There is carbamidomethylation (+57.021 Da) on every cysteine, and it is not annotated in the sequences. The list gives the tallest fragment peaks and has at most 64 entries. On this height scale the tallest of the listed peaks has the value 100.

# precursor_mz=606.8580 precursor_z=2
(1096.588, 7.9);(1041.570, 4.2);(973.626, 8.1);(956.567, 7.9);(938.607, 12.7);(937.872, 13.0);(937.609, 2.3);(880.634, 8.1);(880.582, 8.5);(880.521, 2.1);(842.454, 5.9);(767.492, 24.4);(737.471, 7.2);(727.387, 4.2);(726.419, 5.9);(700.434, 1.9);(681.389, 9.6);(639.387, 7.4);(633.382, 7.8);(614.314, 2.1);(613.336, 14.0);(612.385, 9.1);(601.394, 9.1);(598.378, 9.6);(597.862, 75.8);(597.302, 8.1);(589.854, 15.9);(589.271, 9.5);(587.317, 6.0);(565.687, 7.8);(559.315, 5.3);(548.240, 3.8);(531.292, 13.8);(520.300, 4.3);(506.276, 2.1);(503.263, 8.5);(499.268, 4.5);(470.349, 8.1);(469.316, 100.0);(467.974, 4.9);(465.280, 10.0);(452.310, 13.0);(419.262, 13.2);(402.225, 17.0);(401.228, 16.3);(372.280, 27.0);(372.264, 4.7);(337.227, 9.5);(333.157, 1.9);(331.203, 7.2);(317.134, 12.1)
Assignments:
| m/z | ion |
|---|---|
| 372.264 | y3 +PKK |
| 469.316 | y4 +P |
| 767.492 | y8 |
| 880.582 | y9 +I |
| 333.157 | b3 +QFG |
| 503.263 | b5 +IG |
| 727.387 | b8-NH3 |
| 597.862 | precursor-H2O(2+) |
First choice: QFGIGGALPPKK
Posterior probability: 0.90
Not ruled out: none found
Theoretical neutral mass: 1211.7026 Da
Mass error: -1.0 ppm
Cleavages seen: 5 of 11
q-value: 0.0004

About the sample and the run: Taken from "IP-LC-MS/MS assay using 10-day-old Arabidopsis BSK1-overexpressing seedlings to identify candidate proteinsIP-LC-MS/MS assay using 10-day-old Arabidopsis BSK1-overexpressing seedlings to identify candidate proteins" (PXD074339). Taxonomy: Arabidopsis thaliana. Sample details: material: seedlings; time: 10 days; extract: anti-GFP immunoprecipitation. The digest was prepared with trypsin. The instrument was timsTOF Pro, and the fragmentation method was CID.